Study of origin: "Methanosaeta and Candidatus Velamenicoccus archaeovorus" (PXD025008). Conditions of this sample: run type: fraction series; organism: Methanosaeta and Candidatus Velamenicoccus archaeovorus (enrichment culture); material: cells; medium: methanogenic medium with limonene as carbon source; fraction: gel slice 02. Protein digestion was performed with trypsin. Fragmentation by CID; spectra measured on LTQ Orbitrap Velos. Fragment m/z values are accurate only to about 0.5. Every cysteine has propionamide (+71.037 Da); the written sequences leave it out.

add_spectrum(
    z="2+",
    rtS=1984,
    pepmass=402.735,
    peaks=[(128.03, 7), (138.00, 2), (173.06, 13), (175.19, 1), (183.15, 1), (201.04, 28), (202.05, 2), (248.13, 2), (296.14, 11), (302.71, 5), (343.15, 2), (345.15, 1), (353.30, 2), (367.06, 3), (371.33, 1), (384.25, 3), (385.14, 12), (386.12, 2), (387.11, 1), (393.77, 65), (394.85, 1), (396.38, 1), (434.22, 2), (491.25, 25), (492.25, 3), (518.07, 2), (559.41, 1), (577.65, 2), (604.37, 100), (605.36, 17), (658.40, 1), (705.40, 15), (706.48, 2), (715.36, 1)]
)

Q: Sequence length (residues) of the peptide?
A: 7 residues.

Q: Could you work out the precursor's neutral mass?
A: M = (m/z − 1.00728) × 2 = 803.455 Da.

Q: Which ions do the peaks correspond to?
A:
a2 173.06
b2 201.04
y2 248.13
b3-18 296.14
y5^2 302.71
prec-18^2 393.77
y3 434.22
y4 491.25
y4+i 492.25
y5 604.37
y5+i 605.36
y6 705.40
y6+i 706.48

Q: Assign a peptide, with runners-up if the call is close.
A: VTIGWTK
Estimated probability: 99%
Competing matches: -

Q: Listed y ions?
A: y2, y3, y4, y5 and y6.